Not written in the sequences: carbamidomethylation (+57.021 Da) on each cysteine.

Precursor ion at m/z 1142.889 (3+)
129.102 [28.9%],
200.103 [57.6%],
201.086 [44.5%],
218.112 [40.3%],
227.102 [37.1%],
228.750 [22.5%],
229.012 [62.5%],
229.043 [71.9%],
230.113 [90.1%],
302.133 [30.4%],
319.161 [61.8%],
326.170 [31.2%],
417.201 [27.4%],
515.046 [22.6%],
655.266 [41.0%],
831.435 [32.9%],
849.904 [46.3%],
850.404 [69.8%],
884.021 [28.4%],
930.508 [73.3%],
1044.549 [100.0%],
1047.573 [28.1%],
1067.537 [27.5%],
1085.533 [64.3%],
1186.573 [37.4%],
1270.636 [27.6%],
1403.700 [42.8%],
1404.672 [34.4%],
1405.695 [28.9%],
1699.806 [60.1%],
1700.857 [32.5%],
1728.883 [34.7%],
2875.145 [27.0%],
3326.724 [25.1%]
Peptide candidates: {"KTLTLNCVNPENENAPEVPVKGLDCDTVTQA": 0.90}
Modifications: only the fixed ones
Chemical formula: C143H236N40O53S2
Cleavages seen: 8 of 30
From protein: Plexin-A1 (PLXNA1, Q9UIW2)
Location: 1501-1531
Organism: Homo sapiens
Fragment annotation:
1044.549: b9
930.508: b8
850.404: b15++ isotope
319.161: y3
200.103: y2-H2O
849.904: b15++
201.086: y2-NH3
1403.700: y13
655.266: PENENA internal
218.112: y2
831.435: b7
326.170: PEV internal
302.133: y3-NH3
1270.636: b11

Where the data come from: The sample was sourced from Homo sapiens. Experimental condition: material: frontal cortex; clinical group: Alzheimer's disease. Peptides were generated by digestion with Lys-N. Setup: Orbitrap Eclipse, HCD.